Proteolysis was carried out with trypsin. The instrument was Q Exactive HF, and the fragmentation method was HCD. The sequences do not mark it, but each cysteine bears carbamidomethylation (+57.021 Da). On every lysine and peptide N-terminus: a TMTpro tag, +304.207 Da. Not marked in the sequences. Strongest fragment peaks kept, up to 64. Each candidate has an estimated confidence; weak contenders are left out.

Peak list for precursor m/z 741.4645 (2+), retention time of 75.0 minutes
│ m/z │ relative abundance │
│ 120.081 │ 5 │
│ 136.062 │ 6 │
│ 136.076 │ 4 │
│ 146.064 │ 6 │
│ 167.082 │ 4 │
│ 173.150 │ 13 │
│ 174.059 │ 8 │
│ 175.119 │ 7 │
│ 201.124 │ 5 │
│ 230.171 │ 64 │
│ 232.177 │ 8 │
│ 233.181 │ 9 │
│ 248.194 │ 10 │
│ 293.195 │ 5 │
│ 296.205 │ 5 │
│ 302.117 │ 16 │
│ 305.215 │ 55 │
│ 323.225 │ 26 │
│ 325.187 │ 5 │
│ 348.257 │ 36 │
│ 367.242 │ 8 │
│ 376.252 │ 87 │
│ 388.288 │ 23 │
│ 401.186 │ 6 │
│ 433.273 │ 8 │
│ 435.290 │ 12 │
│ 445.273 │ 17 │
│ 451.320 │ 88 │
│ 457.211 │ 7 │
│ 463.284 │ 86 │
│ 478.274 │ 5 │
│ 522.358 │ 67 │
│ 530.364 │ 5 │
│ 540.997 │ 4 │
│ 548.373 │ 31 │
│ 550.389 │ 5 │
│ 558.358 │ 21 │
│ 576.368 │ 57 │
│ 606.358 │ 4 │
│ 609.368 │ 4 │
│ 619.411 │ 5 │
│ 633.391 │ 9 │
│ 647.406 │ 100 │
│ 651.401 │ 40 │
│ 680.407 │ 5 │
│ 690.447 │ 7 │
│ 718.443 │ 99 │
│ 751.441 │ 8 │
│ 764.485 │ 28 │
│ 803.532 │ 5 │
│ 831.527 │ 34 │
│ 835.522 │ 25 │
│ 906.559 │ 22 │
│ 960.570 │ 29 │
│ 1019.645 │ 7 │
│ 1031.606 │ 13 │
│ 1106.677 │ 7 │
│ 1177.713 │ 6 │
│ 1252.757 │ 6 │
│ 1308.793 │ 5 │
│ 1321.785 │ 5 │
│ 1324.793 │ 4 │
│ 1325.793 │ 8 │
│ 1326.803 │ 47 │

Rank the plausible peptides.
ASIAALEAK
Match confidence: firm

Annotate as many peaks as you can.
- internal SI, 201.124
- tag ion, 305.215
- a1, 348.257
- b1, 376.252
- a2, 435.290
- b2-H2O, 445.273
- y1, 451.320
- b2, 463.284
- y2, 522.358
- a3, 548.373
- b3-H2O, 558.358
- b3, 576.368
- a4, 619.411
- y3-H2O, 633.391
- b4, 647.406
- y3, 651.401
- a5, 690.447
- b5, 718.443
- y4, 764.485
- a6, 803.532
- b6, 831.527
- y5, 835.522
- y6, 906.559
- b7, 960.570
- y7, 1019.645
- b8, 1031.606
- y8, 1106.677

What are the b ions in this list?
b1, b2, b3, b4, b5, b6, b7 and b8.